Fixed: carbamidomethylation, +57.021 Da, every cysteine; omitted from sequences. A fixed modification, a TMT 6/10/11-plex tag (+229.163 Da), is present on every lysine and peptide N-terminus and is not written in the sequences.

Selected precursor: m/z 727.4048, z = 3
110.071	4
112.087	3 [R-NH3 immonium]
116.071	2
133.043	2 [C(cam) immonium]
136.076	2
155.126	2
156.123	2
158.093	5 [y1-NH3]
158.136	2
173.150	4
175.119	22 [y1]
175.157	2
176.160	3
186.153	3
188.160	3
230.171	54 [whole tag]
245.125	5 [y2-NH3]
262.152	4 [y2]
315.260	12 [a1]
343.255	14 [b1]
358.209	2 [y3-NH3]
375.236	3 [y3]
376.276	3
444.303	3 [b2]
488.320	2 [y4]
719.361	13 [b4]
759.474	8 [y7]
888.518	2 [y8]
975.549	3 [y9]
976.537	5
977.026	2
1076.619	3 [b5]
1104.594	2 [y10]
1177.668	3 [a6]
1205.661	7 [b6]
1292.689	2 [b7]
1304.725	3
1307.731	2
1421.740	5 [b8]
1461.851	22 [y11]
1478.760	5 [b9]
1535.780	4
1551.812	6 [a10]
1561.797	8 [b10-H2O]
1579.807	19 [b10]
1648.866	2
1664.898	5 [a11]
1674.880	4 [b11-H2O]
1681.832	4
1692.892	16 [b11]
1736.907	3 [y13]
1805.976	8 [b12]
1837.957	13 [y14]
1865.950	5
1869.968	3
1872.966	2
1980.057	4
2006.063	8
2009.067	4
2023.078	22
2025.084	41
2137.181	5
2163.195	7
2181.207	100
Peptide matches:
1) ITCDKESEGTLLLSR (99%)
Share of listed intensity explained: 53%; Bonds covered: 13 of 14; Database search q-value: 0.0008; Protein: Tudor and KH domain-containing protein (TDRKH, Q9Y2W6); Location: 158-172; Precursor neutral mass: 2179.193 Da

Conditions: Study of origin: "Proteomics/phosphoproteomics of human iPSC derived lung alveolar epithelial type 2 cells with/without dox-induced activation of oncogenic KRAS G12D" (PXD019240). organism=Homo sapiens. Experimental condition: strain: iPSC line with NKX2-1 GFP and SFTPC tdTomato reporters; material: iPSC-derived alveolar epithelial type 2 cells; genotype: doxycycline-inducible KRAS G12D in AAVS1; extract: whole proteome; tmt mix: doxycycline vs vehicle. Protein digestion was performed with trypsin. Tandem mass spectra were obtained on Q Exactive HF-X. Peaks come from MaxQuant's processed lists, in which most multiply charged fragments are given as 1+.